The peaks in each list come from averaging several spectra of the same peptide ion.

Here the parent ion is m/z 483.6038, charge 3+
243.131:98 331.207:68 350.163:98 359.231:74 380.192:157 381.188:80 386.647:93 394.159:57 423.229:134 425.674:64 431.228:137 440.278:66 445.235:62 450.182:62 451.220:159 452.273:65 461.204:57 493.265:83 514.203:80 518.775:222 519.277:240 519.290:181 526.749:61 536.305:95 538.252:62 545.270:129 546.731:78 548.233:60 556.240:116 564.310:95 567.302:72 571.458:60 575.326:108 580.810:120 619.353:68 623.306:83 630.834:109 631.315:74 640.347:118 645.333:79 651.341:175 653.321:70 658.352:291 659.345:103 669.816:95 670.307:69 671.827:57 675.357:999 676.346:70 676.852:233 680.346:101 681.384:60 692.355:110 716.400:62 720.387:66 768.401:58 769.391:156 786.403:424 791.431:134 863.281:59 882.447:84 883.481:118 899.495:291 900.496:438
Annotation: {"431.228": "y3", "545.270": "y4", "658.352": "y5", "786.403": "y6", "899.495": "y7", "518.775": "y8(2+)", "575.326": "y9(2+)", "675.357": "y11(2+)", "791.431": "b7", "769.391": "y6-17", "882.447": "y7-17", "630.834": "y10-18(2+)", "631.315": "y10-17(2+)", "380.192": "int ELH", "451.220": "int AELH", "493.265": "int ELHL", "519.277": "y8(2+)+i", "659.345": "y5+i"}
Proposed peptides:
* VAELHLQLNQQR (confident)
Monoisotopic mass: 1447.7896 Da
Bonds covered: 8 of 11
Residues the ladder does not order: A2-E3, Q10-R12

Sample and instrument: organism=Zea mays. How were the ions fragmented? By CID.